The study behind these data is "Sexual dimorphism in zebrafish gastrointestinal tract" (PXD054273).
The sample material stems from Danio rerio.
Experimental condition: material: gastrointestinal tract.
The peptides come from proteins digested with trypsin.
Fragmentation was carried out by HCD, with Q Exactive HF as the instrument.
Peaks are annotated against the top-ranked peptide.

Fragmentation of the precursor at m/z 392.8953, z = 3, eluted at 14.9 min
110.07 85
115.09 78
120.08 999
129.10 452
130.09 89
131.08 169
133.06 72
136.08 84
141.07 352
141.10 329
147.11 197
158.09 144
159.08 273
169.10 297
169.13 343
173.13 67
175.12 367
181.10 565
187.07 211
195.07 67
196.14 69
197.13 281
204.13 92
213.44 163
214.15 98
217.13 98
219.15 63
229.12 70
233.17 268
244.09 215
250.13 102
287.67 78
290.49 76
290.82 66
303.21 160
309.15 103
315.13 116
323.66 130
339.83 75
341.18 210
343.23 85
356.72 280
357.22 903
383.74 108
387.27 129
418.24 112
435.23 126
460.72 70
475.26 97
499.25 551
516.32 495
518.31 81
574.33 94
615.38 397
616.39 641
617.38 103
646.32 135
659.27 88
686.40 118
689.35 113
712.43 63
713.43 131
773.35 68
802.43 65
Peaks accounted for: y1 +R (175.12), y2 +K (303.21), y3 +D (418.24), y5 +GV (574.33), y5++ (287.67), y6 +D (689.35), y7 +L (802.43), y8++ +F (475.26), y1-NH3 (158.09), b3-H2O (357.22), immonium F (120.08)
Top hit: KVFLDGVDKR
Est. probability: 0.99
Mods: none
Error: -1.9 ppm
Intensity explained: 24%
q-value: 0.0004
Protein's organism: Danio rerio
Precursor neutral mass: 1175.664 Da